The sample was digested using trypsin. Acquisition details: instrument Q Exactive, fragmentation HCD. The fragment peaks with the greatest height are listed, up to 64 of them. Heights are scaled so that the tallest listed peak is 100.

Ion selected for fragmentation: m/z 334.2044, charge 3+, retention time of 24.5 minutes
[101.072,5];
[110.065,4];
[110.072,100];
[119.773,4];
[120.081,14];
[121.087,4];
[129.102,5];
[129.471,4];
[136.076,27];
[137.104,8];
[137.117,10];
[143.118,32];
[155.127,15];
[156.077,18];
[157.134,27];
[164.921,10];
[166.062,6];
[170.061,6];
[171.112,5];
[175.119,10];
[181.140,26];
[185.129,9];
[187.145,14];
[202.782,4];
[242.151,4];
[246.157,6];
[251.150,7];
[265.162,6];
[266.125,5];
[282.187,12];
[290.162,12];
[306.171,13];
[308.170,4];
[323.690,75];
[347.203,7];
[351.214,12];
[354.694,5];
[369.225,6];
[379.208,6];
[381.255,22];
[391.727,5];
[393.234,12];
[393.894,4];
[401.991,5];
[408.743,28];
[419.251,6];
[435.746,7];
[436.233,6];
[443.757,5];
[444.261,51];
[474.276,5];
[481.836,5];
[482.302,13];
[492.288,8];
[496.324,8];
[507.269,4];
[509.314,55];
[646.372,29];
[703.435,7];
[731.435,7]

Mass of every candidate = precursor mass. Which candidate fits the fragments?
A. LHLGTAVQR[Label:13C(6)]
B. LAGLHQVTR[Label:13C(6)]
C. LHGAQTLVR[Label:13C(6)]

LAGLHQVTR[Label:13C(6)], choice B.

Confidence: 0.99
Ion assignments: 101.07 Imm-Q, 110.07 Imm-H, 143.12 int(GL-28), 157.13 a2, 171.11 int(GL), 181.14 y1, 185.13 b2, 242.15 b3, 246.16 y4-18^2, 251.15 int(LH), 265.16 y2-17, 266.13 int(HQ), 282.19 y2, 308.17 int(GLH), 323.69 y5^2, 379.21 int(LHQ), 381.26 y3, 408.74 y7^2, 435.75 y8-17^2, 436.23 int(GLHQ), 444.26 y8^2, 509.31 y4, 646.37 y5